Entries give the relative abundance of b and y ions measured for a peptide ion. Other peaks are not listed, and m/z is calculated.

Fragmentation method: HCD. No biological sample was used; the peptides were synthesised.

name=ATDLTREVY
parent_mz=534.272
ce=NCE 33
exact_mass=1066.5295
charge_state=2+
#mass/charge  norm. int.  annotation
173.0921  231  b2
182.0812  325  y1
281.1496  33  y2
288.1190  143  b3
329.6796  10  b6 2+
566.2933  103  y4
658.3519  55  b6
667.3409  500  y5
780.4250  412  y6
787.3945  322  b7
886.4629  182  b8
895.4520  999  y7
996.4996  83  y8

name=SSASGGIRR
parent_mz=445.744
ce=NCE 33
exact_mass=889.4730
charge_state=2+
#mass/charge  norm. int.  annotation
175.0713  323  b2
175.1190  999  y1
246.1084  73  b3
279.6772  75  y5 2+
323.1932  150  y6 2+
358.7117  261  y7 2+
402.2278  316  y8 2+
558.3470  143  y5
645.3791  369  y6

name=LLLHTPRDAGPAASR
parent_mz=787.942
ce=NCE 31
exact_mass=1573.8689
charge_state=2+
#mass/charge  norm. int.  annotation
175.1190  484  y1
227.1754  105  b2
477.3184  174  b4
499.2623  136  y10 2+
558.2994  81  y6
578.3661  264  b5
618.3156  135  y12 2+
629.3365  999  y7
674.8577  135  y13 2+
731.3997  50  y14 2+
744.3635  184  y8
946.5469  599  b8
997.5174  74  y10
1074.6055  54  b10
1400.7645  62  b14

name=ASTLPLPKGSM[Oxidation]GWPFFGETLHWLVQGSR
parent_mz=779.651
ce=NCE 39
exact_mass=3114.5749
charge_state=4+
#mass/charge  norm. int.  annotation
159.0764  132  b2
175.1190  311  y1
260.1241  292  b3
262.1510  60  y2
319.1725  205  y3
373.2082  47  b4
447.2310  350  y4
470.2609  39  b5
491.7645  340  y8 2+
546.2994  447  y5
548.3065  51  y9 2+
598.8304  48  y10 2+
659.3835  638  y6
691.8624  140  y12 2+
720.3712  31  b14 2+
765.3966  239  y13 2+
838.9308  113  y14 2+
845.0864  104  y22 3+
845.4628  999  y7
887.4572  386  y15 2+
982.5217  612  y8
1095.6058  167  y9
1154.5520  39  y20 2+
1196.6534  169  y10
1325.6960  75  y11
1382.7175  271  y12
1529.7859  127  y13
1676.8544  30  y14
1773.9071  128  y15